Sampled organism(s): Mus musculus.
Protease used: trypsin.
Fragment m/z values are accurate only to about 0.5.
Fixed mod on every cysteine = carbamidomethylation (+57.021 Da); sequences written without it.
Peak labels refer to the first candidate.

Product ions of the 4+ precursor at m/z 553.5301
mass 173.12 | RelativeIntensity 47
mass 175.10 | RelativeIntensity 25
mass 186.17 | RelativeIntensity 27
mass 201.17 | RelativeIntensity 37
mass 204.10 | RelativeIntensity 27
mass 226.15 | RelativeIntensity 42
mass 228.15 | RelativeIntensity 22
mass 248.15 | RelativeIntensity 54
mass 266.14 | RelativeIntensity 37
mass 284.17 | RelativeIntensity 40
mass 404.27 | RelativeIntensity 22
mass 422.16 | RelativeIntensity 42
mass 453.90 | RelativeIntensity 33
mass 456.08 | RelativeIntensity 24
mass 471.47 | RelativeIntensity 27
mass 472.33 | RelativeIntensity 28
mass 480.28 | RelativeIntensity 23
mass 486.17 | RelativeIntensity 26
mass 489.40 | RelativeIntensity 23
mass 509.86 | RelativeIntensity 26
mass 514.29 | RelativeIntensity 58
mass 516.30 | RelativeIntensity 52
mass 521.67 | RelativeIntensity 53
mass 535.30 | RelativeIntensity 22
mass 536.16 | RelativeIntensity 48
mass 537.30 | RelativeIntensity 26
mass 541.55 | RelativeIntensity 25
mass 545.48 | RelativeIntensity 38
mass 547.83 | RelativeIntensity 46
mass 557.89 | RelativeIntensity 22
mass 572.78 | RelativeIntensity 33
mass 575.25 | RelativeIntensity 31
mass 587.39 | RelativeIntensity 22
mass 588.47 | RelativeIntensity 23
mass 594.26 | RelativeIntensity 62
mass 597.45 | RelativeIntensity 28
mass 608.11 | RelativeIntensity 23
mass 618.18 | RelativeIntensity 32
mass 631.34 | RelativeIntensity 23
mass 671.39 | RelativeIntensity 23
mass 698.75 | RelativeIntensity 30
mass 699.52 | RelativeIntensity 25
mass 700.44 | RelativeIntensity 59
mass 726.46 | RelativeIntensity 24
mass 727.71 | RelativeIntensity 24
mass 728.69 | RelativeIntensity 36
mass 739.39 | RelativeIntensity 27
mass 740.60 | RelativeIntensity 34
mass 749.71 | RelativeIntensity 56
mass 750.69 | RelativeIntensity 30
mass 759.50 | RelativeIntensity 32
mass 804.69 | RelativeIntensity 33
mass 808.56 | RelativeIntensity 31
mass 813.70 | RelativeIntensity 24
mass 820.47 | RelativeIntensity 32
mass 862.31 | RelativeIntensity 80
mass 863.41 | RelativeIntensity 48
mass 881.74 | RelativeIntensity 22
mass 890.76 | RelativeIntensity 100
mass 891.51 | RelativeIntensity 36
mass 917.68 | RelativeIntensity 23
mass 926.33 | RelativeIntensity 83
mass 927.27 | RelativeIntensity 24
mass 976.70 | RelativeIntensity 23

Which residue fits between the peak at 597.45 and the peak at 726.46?
Observed 129.01, residue mass 129.04, matched to glutamate (E).

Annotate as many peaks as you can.
173.12	a2
201.17	b2
266.14	y2-H2O
284.17	y2
575.25	y14³⁺
594.26	y15³⁺
597.45	y5
671.39	y17³⁺
698.75	y11²⁺
726.46	y6
749.71	y12²⁺
813.70	y13²⁺
862.31	y14²⁺
890.76	y15²⁺
926.33	y16²⁺
976.70	y8

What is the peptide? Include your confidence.
ISCAGPQTYKEHLEGQKHK
Probability correct: 99%